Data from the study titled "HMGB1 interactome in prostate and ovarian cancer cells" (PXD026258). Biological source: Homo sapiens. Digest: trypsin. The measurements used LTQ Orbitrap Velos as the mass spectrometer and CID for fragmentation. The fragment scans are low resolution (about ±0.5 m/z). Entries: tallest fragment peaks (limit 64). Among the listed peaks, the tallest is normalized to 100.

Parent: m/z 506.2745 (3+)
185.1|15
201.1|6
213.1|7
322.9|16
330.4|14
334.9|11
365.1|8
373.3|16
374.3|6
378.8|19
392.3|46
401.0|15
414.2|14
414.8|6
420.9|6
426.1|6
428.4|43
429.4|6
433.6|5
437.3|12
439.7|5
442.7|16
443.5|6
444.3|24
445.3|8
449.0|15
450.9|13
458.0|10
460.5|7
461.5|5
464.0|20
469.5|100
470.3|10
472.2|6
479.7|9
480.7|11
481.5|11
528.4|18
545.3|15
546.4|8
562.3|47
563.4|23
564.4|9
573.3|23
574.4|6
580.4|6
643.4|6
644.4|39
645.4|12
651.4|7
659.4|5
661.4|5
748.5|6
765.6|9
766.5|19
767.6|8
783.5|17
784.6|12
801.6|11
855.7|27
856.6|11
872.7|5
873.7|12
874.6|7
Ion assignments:
373.3 → y3
444.3 → y4
573.3 → y5
644.4 → y6
322.9 → y6^2+
420.9 → y8^2+
469.5 → y9^2+
580.4 → b5
873.7 → b8
437.3 → b8^2+
562.3 → b5-H2O
659.4 → b6-H2O
378.8 → b7-H2O^2+
428.4 → b8-H2O^2+
528.4 → b10-H2O^2+
374.3 → y3 isotope
445.3 → y4 isotope
563.4 → b5-H2O isotope
574.4 → y5 isotope
645.4 → y6 isotope
874.6 → b8 isotope
Possible sequences:
- EPKPQPPVAEATPR (prob. 99%)
Mods: none
Elemental formula: C67H109N19O21
Calculated mass: 1515.8045 Da
Error: -1.9 ppm
Bonds covered: 6 of 13
Source protein: Septin-9 (SEPTIN9, Q9UHD8)
Location: 224-237
Observed mass: 1515.802 Da
Specificity: one end was not made by the enzyme
Order taken from the database: E1-Q5, P7-V8, T12-R14